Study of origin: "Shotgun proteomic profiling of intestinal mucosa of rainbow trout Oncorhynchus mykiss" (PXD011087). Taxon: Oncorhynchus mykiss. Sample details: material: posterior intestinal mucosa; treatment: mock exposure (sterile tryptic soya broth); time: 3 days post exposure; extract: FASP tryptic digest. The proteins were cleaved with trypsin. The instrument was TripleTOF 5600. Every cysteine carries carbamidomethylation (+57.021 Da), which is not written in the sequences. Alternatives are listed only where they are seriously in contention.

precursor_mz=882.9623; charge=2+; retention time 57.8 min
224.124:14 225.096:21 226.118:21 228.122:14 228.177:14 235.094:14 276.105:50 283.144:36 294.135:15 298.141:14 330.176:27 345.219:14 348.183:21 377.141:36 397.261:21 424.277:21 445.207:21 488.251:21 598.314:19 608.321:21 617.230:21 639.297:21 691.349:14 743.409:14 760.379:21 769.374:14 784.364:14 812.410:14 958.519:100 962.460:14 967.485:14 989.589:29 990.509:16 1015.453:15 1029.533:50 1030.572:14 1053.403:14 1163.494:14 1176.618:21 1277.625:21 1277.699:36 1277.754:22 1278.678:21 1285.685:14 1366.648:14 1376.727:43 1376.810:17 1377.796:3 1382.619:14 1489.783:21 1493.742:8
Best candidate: AGM[+15.9949]IVTFAPANVTTEVK - 90%
Calculated monoisotopic mass: 1763.9128 Da | Observed mass: 1763.910 Da
Peak annotations:
  276.11 b3
  488.25 b5
  743.41 b8-CH4SO
  958.52 y9
  1176.62 y11
  1277.70 y12
  1376.73 y13